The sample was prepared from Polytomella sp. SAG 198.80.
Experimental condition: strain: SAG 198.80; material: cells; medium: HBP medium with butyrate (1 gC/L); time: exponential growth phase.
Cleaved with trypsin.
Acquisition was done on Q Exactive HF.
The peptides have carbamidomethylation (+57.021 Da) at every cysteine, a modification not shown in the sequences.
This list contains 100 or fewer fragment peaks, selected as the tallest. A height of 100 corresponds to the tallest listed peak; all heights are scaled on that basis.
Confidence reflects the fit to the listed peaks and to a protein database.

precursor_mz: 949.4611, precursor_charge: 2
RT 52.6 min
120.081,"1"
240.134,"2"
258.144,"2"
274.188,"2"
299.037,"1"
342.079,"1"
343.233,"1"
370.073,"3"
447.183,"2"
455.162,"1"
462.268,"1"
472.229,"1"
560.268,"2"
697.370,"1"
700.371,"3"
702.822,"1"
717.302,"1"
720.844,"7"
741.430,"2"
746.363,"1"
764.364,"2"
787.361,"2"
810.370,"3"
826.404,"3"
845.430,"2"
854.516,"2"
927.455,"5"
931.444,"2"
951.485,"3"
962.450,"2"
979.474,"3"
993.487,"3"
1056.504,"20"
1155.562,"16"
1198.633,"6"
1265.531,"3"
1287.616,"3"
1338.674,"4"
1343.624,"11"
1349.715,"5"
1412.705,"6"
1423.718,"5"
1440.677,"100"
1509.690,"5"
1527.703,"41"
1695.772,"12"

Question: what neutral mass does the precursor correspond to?
Neutral mass: 1896.908 Da; formula: (m/z − 1.00728) × 2.

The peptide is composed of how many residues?
A total of 17 residues.

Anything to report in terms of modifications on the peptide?
None to report.

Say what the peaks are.
274.188 = y2 +VR, 697.370 = y5 +FFE, 826.404 = y6 +E, 927.455 = y7 +T, 1056.504 = y8 +E, 1155.562 = y9 +V, 1343.624 = y11 +GM, 1440.677 = y12 +P, 720.844 = y12^2, 1527.703 = y13 +S, 764.364 = y13^2, 258.144 = b3 +VSA, 1509.690 = y13-H2O, 240.134 = b3-H2O, 120.081 = Imm-F

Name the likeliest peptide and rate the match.
VSAISPGMVETEFFEVR - high

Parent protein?
Uncharacterized protein (PPAR00522_LOCUS13412, A0A7S0V650, Polytomella parva), residues 312 to 328.

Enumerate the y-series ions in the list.
y2, y5, y6, y7, y8, y9, y11, y12 and y13.

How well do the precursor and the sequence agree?
The deviation from the calculated m/z of 949.4719 is -11.3 ppm.

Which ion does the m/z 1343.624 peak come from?
It is y11 at m/z 1343.624: the last 11 residues (GMVETEFFEVR), charge 1+.